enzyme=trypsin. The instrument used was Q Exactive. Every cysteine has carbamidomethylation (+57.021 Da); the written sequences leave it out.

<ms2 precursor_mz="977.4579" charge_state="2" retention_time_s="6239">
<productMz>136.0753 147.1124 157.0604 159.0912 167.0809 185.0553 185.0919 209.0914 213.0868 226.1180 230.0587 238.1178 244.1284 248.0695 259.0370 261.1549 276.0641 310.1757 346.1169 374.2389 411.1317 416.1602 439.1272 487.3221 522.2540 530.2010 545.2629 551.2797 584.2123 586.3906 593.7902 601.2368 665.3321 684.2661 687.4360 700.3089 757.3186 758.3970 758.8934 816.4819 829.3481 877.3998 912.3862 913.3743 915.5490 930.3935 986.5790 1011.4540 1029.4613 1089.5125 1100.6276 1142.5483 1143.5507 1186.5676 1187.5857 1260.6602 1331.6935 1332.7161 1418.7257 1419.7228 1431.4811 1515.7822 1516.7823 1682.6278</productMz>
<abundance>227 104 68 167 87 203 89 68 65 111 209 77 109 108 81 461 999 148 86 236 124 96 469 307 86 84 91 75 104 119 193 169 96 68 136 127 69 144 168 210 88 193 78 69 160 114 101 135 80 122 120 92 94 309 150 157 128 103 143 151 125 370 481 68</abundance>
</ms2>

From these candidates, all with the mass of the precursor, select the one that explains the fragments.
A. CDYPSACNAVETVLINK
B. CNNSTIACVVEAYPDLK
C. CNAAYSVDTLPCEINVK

A, namely CDYPSACNAVETVLINK. Totals of matched b and y ions: 17 for A, 1 for B and 2 for C.

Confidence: high, 99%
Assignments: 136.0753 is immonium Y; 147.1124 is y1; 167.0809 is PS-H2O internal; 185.0919 is PS internal; 244.1284 is y2-NH3; 248.0695 is a2; 261.1549 is y2; 276.0641 is b2; 346.1169 is ACN internal; 374.2389 is y3; 411.1317 is a3; 416.1602 is PSAC internal; 439.1272 is b3; 487.3221 is y4; 530.2010 is PSACN internal; 586.3906 is y5; 601.2368 is PSACNA internal; 687.4360 is y6; 758.3970 is y14(2+); 758.8934 is y14(2+) iso1; 816.4819 is y7; 915.5490 is y8; 986.5790 is y9; 1100.6276 is y10; 1260.6602 is y11; 1331.6935 is y12; 1418.7257 is y13; 1419.7228 is y13 iso1; 1515.7822 is y14; 1516.7823 is y14 iso1